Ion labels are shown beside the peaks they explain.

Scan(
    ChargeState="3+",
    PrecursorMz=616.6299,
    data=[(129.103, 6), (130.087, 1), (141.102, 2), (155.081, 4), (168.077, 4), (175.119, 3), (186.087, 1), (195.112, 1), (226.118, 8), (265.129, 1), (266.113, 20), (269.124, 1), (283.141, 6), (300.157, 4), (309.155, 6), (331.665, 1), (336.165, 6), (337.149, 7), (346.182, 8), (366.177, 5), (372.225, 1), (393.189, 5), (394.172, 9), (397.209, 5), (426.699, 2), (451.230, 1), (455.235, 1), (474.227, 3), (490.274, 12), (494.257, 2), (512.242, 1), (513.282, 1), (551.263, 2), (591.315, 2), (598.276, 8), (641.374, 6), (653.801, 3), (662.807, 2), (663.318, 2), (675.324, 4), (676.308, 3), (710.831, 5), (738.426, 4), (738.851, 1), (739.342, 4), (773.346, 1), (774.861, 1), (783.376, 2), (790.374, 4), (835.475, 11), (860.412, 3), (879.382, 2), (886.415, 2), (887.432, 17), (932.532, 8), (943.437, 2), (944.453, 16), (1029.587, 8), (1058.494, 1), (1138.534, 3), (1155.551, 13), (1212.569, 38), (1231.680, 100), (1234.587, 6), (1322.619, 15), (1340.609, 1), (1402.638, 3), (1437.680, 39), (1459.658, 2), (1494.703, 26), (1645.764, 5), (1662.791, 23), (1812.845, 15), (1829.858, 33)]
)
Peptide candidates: no reliable match

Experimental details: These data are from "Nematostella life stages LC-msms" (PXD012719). organism=Nematostella vectensis. The protease here was trypsin. Acquisition was done on Q Exactive. Fragments with a clear isotope pattern were recalculated as singly charged ions.